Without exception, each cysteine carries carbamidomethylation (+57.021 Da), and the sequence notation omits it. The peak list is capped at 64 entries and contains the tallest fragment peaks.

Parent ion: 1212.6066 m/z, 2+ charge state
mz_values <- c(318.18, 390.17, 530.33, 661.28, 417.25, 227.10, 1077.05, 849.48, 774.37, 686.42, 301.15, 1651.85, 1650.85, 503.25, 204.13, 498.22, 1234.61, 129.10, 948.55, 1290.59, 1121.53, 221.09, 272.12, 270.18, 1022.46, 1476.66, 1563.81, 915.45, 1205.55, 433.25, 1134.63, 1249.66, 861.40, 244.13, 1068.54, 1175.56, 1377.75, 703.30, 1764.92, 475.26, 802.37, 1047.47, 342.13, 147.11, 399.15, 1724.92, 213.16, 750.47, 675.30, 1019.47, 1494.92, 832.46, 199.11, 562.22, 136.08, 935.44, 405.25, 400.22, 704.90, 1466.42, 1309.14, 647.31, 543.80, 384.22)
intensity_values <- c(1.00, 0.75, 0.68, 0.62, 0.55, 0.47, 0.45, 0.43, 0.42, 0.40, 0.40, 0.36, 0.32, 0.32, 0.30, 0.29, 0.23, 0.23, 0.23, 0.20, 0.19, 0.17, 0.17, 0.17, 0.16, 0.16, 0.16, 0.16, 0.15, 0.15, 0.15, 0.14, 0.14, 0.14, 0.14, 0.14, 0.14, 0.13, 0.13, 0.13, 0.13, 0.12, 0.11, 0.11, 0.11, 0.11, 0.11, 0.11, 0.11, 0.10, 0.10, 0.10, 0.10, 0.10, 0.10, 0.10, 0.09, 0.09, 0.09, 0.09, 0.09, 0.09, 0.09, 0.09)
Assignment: VGDPEYISGEKDWVYGVLVNGK, confident
Calculated monoisotopic mass: 2423.2009 Da | Error: -0.9 ppm | Precursor neutral mass: 2423.199 Da | Residues the ladder does not order: V1-D3, P4-E5, G9-E10, G16-V17
Peak annotations: a2 129.10, imm(Y) 136.08, y1 147.11, int. PE-CO 199.11, y2 204.13, int. VL 213.16, int. YG 221.09, int. PE 227.10, a3 244.13, int. GVL 270.18, b3 272.12, y3-NH3 301.15, y3 318.18, int. DPE 342.13, int. LVNG 384.22, int. PEY 390.17, int. GDPE 399.15, y4-NH3 400.22, y4 417.25, int. YGVL 433.25, b5 498.22, int. PEYI 503.25, y5 530.33, int. PEYISG 647.31, b6 661.28, y7 686.42, b7 774.37, y8-NH3 832.46, y8 849.48, b8 861.40, y9 948.55, a10 1019.47, b10 1047.47, y19-NH3++ 1068.54, y19++ 1077.05, y10 1134.63, b11 1175.56, y11 1249.66, b12 1290.59, y12 1377.75, b13 1476.66, y14 1563.81, y15 1650.85, y15 M+1 1651.85

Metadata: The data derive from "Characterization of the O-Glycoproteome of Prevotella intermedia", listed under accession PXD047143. Sample source (organism): Prevotella intermedia ATCC 25611 = DSM 20706. The sample: strain: ATCC 25611. Digestion of the proteins employed trypsin. MS used: Orbitrap Fusion Lumos.